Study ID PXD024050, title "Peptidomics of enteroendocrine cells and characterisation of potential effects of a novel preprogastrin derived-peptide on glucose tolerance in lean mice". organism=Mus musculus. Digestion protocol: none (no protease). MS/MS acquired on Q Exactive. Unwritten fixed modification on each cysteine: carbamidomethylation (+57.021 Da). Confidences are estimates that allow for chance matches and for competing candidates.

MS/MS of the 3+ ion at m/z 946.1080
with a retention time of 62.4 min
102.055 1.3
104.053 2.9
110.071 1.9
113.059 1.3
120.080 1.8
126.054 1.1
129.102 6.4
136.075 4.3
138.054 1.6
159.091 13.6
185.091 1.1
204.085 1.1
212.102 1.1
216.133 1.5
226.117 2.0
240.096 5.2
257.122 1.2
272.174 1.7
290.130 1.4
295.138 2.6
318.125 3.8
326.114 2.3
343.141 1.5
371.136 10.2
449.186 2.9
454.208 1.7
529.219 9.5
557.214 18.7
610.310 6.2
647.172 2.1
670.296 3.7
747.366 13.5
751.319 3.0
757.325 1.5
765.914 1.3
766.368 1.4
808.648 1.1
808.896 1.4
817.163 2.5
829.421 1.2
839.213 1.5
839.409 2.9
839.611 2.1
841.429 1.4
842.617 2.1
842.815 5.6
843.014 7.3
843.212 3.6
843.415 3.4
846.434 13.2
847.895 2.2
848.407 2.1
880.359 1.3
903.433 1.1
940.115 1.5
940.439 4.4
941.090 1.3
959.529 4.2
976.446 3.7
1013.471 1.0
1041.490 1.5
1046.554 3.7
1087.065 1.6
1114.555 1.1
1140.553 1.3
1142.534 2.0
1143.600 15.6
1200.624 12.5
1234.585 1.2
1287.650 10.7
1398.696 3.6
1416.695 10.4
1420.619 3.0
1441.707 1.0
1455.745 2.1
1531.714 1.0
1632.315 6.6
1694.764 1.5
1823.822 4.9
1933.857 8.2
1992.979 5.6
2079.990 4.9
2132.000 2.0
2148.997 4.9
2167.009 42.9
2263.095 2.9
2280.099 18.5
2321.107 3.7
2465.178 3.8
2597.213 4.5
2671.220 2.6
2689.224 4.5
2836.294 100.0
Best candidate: [Gln->pyro-Glu]-QQMWISKQEYDESGPSIVHRKCF
Posterior probability: 0.99
Elemental formula: C125H186N34O38S2 | Calculated mass: 2835.3109 Da | Error: -3.1 ppm | Intensity explained: 79% | Bonds covered: 21 of 22 | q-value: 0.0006 | Observed mass: 2835.302 Da | Residues the ladder does not order: Q1-Q2
Peaks accounted for:
102.06	immonium E
104.05	immonium M
110.07	immonium H
120.08	immonium F
136.08	immonium Y
159.09	immonium W
185.09	int PS
212.10	a2
216.13	int SK
240.10	b2
290.13	int MW-CO
318.13	int MW
326.11	y2
343.14	a3
371.14	b3
454.21	y3
529.22	a4
557.21	b4
610.31	y4
670.30	b5
747.37	y5
757.33	b6
766.37	y13²⁺
846.43	y6
847.90	y14²⁺
940.12	precursor-H2O³⁺
940.44	precursor-NH3³⁺
959.53	y7
976.45	y16²⁺
1013.47	b8
1046.55	y8
1140.55	y19²⁺
1142.53	b9
1143.60	y9
1200.62	y10
1287.65	y11
1398.70	y12-H2O
1416.70	y12
1420.62	b11
1531.71	y13
1694.76	y14
1823.82	y15
1933.86	y16-H2O
2079.99	y17
2149.00	y18-H2O
2167.01	y18
2263.10	y19-NH3
2280.10	y19
2597.21	y21
2671.22	b22
2836.29	precursor